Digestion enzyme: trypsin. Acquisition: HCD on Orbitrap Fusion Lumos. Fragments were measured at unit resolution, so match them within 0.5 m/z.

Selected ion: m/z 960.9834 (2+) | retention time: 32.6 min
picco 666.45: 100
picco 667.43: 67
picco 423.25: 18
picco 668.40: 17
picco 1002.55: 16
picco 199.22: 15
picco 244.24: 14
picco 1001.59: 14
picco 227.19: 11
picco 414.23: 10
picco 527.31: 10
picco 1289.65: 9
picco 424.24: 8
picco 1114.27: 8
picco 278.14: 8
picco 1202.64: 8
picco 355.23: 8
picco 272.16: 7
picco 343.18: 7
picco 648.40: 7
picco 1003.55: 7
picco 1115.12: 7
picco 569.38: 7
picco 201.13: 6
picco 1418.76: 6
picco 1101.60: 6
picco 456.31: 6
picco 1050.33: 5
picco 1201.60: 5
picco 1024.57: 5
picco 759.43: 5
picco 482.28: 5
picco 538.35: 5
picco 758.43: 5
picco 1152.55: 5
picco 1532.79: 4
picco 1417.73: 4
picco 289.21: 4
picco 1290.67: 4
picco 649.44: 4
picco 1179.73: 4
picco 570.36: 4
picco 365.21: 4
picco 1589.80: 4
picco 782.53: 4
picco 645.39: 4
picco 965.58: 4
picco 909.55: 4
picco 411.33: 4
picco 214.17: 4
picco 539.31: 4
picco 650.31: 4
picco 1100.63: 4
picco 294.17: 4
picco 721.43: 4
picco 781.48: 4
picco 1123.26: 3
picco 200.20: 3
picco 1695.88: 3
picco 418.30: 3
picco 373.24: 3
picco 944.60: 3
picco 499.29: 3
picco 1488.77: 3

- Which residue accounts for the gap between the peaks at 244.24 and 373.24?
  The gap is 129.00, which matches glutamate (E), residue mass 129.04.

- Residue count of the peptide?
  The peptide has 17 residues.

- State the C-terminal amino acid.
  That is lysine (K).

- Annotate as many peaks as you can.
  y2 = 244.24; y3 = 373.24; y5 = 569.38; y6 = 666.45; y7 = 781.48; y8 = 944.60; y9 = 1001.59; y10 = 1100.63; y11 = 1201.60; y13 = 1417.73; b2 = 227.19; y3-H2O = 355.23; y6-H2O = 648.40; a2 = 199.22

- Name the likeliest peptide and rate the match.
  {"LIYNSETVGYDPPVEPK": "99%"}

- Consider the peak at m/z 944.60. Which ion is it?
  m/z 944.60 is due to y8, that is, the last 8 residues (YDPPVEPK), charge 1+.